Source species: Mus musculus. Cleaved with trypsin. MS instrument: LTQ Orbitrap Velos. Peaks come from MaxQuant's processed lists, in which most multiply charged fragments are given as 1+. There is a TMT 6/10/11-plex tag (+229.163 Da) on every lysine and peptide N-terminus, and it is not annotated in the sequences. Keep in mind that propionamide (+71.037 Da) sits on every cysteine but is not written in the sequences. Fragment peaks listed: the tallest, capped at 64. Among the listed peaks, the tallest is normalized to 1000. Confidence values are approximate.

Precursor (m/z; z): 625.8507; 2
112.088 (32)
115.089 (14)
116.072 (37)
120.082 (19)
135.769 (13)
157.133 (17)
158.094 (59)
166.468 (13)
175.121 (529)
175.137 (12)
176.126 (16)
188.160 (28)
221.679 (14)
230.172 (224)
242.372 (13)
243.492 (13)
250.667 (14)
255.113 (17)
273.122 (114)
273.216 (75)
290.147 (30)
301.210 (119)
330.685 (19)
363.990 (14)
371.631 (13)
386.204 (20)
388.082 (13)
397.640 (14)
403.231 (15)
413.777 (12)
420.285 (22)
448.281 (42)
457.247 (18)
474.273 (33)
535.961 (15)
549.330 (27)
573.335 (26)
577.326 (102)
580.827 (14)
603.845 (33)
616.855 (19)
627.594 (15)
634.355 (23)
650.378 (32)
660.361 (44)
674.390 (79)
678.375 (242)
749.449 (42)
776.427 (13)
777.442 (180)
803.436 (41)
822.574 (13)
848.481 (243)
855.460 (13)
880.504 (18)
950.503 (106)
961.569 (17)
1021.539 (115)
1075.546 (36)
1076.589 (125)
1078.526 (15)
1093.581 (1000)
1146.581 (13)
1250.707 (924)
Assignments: [(112.09, "imm(R-NH3)"), (120.08, "imm(F)"), (158.09, "y1-NH3"), (175.12, "y1"), (176.13, "y1 M+1"), (230.17, "intact tag"), (273.12, "y2-NH3"), (273.22, "a1"), (290.15, "y2"), (301.21, "b1"), (386.20, "y3-NH3"), (403.23, "y3"), (420.29, "a2"), (448.28, "b2"), (457.25, "y4-NH3"), (474.27, "y4"), (549.33, "a3"), (573.34, "y5"), (577.33, "b3"), (616.86, "p-H2O++"), (650.38, "a4"), (660.36, "b4-H2O"), (674.39, "y6"), (678.38, "b4"), (749.45, "a5"), (777.44, "b5"), (803.44, "y7"), (848.48, "b6"), (950.50, "y8"), (961.57, "b7"), (1076.59, "b8"), (1250.71, "p")]
Peptide: AFETVAIDR - 0.60; alternatively AFETVALDR - 0.35
These differ only by I and L, which have the same mass.
Measured neutral mass: 1249.687 Da